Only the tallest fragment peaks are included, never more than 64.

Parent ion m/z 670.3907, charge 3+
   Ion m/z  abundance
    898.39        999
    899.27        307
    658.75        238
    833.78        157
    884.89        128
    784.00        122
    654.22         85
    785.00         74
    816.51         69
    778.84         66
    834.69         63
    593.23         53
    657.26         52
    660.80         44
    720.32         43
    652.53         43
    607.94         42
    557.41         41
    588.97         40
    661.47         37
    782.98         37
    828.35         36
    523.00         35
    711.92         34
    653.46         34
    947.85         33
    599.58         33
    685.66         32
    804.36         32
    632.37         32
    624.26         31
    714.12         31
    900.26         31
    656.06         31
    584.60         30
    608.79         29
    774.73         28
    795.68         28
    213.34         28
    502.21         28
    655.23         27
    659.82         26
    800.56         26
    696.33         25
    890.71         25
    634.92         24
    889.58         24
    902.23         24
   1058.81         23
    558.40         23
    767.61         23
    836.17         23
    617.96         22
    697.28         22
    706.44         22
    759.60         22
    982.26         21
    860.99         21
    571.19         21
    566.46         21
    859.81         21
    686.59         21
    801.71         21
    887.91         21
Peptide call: QLIVELVVNK[Carbamidomethyl]MTQALPR
Reliability: toss-up, 55%
Competing matches: QLIVELVVNKM[Carbamidomethyl]TQALPR [long shot, 15%]
Too few site-determining ions to place the modification firmly.
Annotated peaks for the first candidate: 884.89 y15²⁺; 654.22 b11-H2O²⁺; 816.51 y7; 607.94 y10²⁺; 696.33 b6

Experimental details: The sample analysed here came from Mus musculus. Sample details: run type: fraction series; material: brain; extract: whole proteome, in-gel tryptic digest; fraction: 6. Cleavage enzyme: trypsin. The instrument in this experiment was LTQ Orbitrap; ions were fragmented by CID. The fragment scans are low resolution (about ±0.5 m/z).